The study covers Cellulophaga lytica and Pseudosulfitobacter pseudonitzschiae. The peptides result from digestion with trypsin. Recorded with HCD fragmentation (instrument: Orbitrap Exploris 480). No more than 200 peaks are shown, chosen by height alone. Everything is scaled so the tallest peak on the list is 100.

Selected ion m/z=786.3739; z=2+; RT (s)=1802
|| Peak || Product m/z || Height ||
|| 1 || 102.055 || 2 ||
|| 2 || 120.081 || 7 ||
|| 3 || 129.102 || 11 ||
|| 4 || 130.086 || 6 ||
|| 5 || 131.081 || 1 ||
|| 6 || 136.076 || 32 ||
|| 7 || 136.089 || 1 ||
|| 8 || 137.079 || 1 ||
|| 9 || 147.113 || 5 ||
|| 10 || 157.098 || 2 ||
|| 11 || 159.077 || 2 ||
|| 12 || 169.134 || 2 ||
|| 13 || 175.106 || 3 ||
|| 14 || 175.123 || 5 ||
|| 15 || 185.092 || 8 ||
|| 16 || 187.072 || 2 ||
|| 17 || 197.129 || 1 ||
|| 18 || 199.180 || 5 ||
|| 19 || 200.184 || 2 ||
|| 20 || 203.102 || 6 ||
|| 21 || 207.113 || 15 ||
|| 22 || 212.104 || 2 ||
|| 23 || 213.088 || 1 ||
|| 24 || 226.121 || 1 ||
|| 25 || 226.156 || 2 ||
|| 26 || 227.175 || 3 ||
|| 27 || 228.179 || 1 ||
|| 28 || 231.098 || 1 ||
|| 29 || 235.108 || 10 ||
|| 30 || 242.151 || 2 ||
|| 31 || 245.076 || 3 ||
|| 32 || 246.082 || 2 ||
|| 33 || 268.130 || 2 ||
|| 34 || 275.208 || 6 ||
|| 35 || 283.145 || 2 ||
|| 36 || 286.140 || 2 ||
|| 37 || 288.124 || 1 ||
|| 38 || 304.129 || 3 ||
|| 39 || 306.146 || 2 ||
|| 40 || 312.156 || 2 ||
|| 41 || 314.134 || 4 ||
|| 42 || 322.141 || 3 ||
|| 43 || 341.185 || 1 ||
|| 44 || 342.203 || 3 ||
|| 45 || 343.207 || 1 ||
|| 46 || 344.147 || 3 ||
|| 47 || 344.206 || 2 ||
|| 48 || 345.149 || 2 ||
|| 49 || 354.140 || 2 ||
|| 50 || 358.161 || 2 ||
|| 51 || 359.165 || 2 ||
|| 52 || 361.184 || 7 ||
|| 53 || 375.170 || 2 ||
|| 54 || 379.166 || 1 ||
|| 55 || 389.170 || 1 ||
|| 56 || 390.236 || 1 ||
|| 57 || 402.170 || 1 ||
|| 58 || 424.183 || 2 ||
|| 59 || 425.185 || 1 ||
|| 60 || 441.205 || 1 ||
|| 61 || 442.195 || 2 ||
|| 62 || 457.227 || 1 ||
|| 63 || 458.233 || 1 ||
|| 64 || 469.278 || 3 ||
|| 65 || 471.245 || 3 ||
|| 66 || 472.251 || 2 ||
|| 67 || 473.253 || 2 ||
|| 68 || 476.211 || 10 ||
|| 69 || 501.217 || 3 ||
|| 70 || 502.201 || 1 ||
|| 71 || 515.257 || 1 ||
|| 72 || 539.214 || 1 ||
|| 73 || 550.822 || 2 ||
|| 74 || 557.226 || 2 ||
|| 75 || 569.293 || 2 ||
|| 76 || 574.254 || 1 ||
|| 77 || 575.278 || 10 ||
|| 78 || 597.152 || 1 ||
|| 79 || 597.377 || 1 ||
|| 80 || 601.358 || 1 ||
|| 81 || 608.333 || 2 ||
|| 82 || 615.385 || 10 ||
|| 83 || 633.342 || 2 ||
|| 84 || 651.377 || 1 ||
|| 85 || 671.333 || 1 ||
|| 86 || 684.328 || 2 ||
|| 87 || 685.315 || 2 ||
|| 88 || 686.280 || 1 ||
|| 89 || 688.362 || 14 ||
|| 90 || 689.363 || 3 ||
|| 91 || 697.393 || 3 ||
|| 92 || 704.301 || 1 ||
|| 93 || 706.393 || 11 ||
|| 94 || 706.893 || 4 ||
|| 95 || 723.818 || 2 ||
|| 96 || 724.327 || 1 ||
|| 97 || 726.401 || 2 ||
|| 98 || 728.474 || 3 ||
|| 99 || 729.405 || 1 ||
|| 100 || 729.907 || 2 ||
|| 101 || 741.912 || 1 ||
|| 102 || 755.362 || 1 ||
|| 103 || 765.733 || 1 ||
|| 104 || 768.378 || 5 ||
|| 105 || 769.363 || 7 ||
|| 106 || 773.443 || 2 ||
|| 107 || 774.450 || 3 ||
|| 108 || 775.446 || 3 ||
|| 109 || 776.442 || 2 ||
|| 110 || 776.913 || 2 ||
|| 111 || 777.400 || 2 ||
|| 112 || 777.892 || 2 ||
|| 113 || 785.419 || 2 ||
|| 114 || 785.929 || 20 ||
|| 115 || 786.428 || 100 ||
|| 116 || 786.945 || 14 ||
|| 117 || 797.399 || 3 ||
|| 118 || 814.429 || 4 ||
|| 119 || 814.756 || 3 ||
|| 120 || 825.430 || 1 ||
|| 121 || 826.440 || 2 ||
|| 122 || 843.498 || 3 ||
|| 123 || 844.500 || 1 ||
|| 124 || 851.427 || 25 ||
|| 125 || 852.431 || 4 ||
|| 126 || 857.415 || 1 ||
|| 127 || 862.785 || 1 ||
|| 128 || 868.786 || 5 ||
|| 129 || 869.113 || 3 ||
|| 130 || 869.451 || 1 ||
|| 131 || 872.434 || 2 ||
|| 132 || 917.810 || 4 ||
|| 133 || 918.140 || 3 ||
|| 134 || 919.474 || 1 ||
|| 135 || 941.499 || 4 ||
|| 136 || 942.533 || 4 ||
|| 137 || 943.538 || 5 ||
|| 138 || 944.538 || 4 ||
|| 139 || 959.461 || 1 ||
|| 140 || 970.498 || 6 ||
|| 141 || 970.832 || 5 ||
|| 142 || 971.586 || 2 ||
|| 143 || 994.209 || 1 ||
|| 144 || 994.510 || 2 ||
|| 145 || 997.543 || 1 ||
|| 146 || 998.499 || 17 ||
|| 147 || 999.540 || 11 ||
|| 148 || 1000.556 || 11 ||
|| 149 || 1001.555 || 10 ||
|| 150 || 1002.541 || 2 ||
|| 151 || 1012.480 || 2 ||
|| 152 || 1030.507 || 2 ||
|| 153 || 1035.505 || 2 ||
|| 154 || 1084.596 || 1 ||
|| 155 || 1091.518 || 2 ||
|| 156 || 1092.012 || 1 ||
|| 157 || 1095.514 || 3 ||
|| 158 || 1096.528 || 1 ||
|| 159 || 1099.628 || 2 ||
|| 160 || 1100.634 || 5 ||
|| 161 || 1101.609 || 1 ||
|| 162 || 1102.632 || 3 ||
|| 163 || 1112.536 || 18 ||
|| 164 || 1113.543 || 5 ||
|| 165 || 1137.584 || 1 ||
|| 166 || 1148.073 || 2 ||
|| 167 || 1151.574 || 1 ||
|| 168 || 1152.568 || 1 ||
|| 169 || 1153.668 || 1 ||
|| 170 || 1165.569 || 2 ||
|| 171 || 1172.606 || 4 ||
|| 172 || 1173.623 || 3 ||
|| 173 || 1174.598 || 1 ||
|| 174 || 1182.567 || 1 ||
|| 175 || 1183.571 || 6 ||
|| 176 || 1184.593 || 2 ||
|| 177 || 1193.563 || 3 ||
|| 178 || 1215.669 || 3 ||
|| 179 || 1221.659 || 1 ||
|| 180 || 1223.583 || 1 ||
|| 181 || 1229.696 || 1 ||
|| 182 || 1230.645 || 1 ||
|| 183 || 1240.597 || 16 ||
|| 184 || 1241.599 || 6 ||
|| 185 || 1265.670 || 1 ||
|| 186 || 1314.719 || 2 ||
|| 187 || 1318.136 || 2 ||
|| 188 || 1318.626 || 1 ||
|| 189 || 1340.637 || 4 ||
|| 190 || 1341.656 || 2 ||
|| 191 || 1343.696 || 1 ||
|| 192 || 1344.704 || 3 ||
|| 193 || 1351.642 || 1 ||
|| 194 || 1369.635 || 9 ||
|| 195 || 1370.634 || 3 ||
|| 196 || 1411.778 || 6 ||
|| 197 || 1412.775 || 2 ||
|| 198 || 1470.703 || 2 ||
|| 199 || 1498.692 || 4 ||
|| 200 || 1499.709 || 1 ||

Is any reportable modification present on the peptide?
No modifications to list.

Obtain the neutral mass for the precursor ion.
M = (m/z − 1.00728) × 2 = 1570.733 Da.

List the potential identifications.
TTEGANFYLVDADR, probability 99%

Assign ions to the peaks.
mz,ion
136.076,immonium Y
851.427,y(7)
1112.536,y(9)
998.499,y(8)
1240.597,y(11)
688.362,y(6)
575.278,y(5)
476.211,y(4)
1369.635,y(12)
185.092,b(2)-18
361.184,y(3)
120.081,immonium F
1183.571,y(10)
203.102,b(2)
1241.599,y(11) 13C
1113.543,y(9) 13C
314.134,b(3)-18
852.431,y(7) 13C
175.106,a(2)
1370.634,y(12) 13C
1095.514,y(9)-17
689.363,y(6) 13C
159.077,internal EG-28
557.226,b(6)-17
1165.569,y(10)-18
685.315,y(12)^2
442.195,b(5)-18
286.140,internal VDA
187.072,internal EG
102.055,immonium E
1351.642,y(12)-18
137.079,immonium Y 13C
389.170,b(4)
231.098,internal TE
425.185,internal NFY
213.088,internal TE-18
671.333,y(6)-17

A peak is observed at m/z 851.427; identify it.
Ion y(7) is the peak at m/z 851.427: the last 7 residues (YLVDADR), charge 1+.

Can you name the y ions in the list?
y3, y4, y5, y6, y7, y8, y9, y10, y11 and y12.

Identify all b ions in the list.
b2 and b4.